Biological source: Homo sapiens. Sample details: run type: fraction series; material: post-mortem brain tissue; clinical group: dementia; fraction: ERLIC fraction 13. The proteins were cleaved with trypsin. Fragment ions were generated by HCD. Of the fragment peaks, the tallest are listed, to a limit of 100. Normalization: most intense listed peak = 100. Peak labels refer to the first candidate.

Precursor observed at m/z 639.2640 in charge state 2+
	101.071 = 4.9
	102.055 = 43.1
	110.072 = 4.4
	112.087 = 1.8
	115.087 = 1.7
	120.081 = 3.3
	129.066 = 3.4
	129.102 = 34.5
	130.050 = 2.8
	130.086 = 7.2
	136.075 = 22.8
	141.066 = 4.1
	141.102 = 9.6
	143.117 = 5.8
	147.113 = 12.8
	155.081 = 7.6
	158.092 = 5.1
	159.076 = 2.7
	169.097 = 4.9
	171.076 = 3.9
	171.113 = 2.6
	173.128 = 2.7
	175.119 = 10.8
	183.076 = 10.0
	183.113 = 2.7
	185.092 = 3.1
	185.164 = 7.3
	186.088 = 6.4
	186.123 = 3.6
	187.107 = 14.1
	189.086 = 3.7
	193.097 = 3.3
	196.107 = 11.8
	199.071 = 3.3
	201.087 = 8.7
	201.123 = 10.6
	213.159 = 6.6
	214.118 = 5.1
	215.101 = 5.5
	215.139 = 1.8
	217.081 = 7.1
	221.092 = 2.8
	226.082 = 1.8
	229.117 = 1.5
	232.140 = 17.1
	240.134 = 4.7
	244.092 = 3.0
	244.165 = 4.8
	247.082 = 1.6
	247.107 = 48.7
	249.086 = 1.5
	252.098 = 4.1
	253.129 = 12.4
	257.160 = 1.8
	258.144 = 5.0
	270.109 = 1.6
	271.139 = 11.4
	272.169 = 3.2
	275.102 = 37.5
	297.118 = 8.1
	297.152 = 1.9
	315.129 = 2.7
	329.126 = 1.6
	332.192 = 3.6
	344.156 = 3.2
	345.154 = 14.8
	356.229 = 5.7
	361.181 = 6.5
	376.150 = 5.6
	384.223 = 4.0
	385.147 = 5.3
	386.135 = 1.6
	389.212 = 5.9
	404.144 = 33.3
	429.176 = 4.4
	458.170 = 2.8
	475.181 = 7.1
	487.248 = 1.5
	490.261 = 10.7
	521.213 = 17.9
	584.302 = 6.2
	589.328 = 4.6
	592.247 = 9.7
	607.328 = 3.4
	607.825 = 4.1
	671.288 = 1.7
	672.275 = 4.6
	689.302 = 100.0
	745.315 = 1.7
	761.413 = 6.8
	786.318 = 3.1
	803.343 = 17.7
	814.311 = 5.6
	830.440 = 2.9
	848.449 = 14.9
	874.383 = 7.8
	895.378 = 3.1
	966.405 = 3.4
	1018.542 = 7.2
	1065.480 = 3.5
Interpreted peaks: {"101.071": "Q immonium", "102.055": "E immonium", "112.087": "R-NH3 immonium", "136.075": "Y immonium", "141.102": "internal-PA-CO", "158.092": "y1-NH3+", "169.097": "internal-PA", "175.119": "y1+", "183.076": "internal-EA-H2O", "186.088": "internal-AN", "201.087": "internal-EA", "232.140": "y2+", "247.107": "a2+", "275.102": "b2+", "297.118": "internal-EAN-H2O", "315.129": "internal-EAN", "329.126": "internal-PAC[Carbamidomethyl]", "344.156": "y3-NH3+", "345.154": "y6++", "361.181": "y3+", "376.150": "a3+", "386.135": "b3-H2O+", "404.144": "b3+", "429.176": "y8-NH3++", "458.170": "internal-PAC[Carbamidomethyl]E", "475.181": "b4+", "521.213": "y4+", "592.247": "y5+", "671.288": "y6-H2O+", "672.275": "y6-NH3+", "689.302": "y6+", "786.318": "y7-NH3+", "803.343": "y7+", "874.383": "y8+"}
Top hit: [Gln->pyro-Glu]-QYEANPAC[Carbamidomethyl]EGR [99%]
Modified residues: cyclisation to pyroglutamate on the N-terminus and carbamidomethylation on C8
Monoisotopic mass: 1276.5143 Da
Error: -0.6 ppm
Share of listed intensity explained: 58%
Backbone bonds with an ion: 9 of 10
Protein match: Ras-specific guanine nucleotide-releasing factor 2 (RASGRF2, O14827)
Location: 365-375
Protein's organism: Homo sapiens
Order taken from the database: Q1-Y2